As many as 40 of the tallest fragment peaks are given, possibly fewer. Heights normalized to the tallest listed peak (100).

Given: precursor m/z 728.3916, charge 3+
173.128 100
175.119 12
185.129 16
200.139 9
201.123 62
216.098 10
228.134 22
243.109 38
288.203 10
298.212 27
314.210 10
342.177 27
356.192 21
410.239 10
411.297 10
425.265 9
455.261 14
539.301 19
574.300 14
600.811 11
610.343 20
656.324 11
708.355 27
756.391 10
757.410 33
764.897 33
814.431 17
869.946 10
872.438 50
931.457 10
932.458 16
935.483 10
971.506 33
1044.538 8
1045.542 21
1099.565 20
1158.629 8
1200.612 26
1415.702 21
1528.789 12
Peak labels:
y_1 +R 175.119
y_2 +L 288.203
y_3 +H 425.265
y_4 +N 539.301
y_5 +A 610.343
y_6 +F 757.410
y_7 +D 872.438
y_8 +V 971.506
y_9 +Q 1099.565
y_10 +T 1200.612
y_10²⁺ 600.811
y_12 +SQ 1415.702
y_12²⁺ 708.355
y_13 +L 1528.789
y_13²⁺ 764.897
y_14²⁺ +V 814.431
y_16²⁺ +NQ 935.483
b_2 +SI 201.123
b_3 +I 314.210
y_11-NH3²⁺ 656.324
y_13-NH3²⁺ 756.391
y_15-NH3²⁺ 869.946
b_4-H2O 410.239
a_2 173.128
internal IN-CO 200.139
internal SQ 216.098
internal IN 228.134
internal NQ 243.109
internal NQV 342.177
internal INQ 356.192
internal INQV 455.261
What it could be:
- SIINQVLSQTQVDFANHLR, firm, 99%
Monoisotopic mass: 2182.1495 Da
Precursor mass error: +1.6 ppm
Observed mass: 2182.153 Da

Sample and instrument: Conditions of this sample: run type: standard. Precursor fragmentation: HCD. No biological sample was used; the peptides were synthesised.